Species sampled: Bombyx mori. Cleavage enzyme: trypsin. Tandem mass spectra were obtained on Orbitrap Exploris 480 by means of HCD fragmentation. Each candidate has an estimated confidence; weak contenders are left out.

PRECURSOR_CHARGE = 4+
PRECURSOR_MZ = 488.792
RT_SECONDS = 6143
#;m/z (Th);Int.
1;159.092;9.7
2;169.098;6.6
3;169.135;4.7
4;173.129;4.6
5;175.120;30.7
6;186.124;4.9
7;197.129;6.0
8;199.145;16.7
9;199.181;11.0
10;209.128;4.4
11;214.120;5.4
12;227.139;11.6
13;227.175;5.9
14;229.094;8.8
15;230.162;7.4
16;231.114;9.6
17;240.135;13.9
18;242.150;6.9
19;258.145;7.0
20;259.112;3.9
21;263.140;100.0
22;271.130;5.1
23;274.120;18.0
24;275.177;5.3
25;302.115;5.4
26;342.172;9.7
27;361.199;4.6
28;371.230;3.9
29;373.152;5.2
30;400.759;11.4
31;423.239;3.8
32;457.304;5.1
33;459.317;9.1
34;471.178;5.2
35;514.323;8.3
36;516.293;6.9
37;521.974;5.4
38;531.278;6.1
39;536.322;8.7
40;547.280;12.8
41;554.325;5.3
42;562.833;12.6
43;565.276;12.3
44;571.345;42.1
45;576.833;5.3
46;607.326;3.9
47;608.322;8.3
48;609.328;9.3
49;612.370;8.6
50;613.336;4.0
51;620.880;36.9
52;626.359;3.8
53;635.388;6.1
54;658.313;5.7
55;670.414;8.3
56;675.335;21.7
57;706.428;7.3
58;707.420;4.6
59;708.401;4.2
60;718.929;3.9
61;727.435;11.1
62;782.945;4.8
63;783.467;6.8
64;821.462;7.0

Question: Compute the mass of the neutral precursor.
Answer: 1951.139 Da; that is (m/z − 1.00728) times 4.

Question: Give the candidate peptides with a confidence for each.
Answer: GSIIQNVVNNLIIDKRR
P(correct): 99%

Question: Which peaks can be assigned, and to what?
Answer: 175.120 [y1], 459.317 [y3], 230.162 [y3(2+)], 400.759 [y6(2+)], 457.304 [y7(2+)], 514.323 [y8(2+)], 571.345 [y9(2+)], 620.880 [y10(2+)], 670.414 [y11(2+)], 727.435 [y12(2+)], 258.145 [b3], 371.230 [b4], 613.336 [b6], 562.833 [y9-NH3(2+)], 612.370 [y10-NH3(2+)], 718.929 [y12-NH3(2+)], 782.945 [y13-NH3(2+)], 240.135 [b3-H2O]

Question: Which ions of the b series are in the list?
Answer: b3, b4 and b6.

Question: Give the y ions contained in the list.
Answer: y1, y3, y6, y7, y8, y9, y10, y11 and y12.